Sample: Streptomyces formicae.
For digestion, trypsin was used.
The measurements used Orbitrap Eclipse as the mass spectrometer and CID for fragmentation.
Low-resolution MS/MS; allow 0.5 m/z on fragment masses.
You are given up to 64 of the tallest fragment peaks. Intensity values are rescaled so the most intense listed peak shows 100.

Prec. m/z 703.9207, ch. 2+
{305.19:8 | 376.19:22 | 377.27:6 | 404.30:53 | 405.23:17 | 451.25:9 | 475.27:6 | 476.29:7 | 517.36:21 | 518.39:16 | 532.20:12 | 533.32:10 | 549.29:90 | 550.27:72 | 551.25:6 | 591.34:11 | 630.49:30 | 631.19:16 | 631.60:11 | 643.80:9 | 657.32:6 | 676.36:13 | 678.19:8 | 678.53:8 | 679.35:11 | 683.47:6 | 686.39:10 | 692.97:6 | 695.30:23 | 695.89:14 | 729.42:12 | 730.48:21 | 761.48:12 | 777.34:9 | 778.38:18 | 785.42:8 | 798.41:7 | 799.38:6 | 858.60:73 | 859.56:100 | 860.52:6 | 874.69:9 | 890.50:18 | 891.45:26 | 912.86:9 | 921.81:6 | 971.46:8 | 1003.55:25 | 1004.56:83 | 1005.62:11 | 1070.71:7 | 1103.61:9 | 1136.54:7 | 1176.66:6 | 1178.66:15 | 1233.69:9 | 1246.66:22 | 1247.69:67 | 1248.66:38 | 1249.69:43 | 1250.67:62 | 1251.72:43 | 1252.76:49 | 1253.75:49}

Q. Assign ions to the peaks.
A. 376.19: a1; 404.30: b1; 405.23: b1 isotope; 517.36: b2; 549.29: y4; 630.49: b3; 678.19: y5; 729.42: b4; 777.34: y6; 858.60: b5; 890.50: y7; 1003.55: y8

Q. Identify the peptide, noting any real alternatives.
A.
1. (+304.21)-VLLVEPNYR	98%

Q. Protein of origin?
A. NUDIX hydrolase (J4032_13335, A0ABY3WIG6), residues 44 to 52; it is shared, with other genes numbering 1.

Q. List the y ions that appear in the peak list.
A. y4, y5, y6, y7 and y8.

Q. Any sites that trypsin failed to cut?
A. None present.